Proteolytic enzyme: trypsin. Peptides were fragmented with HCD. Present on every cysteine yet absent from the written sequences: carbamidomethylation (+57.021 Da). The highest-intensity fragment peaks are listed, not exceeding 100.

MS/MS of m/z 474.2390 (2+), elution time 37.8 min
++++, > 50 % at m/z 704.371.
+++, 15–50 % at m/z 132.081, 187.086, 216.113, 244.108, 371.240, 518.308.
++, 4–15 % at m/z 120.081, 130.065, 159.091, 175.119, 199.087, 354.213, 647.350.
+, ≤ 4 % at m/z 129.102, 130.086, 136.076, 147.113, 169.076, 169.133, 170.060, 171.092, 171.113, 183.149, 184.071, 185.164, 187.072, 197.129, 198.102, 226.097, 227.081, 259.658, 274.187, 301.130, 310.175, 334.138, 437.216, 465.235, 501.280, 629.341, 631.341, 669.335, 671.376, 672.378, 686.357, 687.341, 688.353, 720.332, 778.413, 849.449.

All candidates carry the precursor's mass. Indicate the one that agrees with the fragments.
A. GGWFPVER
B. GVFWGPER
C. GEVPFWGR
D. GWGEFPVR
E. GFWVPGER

D, GWGEFPVR.

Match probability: 99%
Matched peaks: y6 (704.371); a2 (216.113); y4 (518.308); b2 (244.108); y3 (371.240); y3-NH3 (354.213); y1 (175.119); y5 (647.350); Imm-F (120.081); Imm-W (159.091); y4-NH3 (501.280); b3 (301.130); y6-NH3 (687.341); y6-H2O (686.357); int PV-CO (169.133); int PV (197.129); int GE (187.072); y7-NH3^2+ (437.216); y5-H2O (629.341); b2-H2O (226.097); precursor-H2O^2+ (465.235); y2 (274.187); y4^2+ (259.658); int GEF (334.138)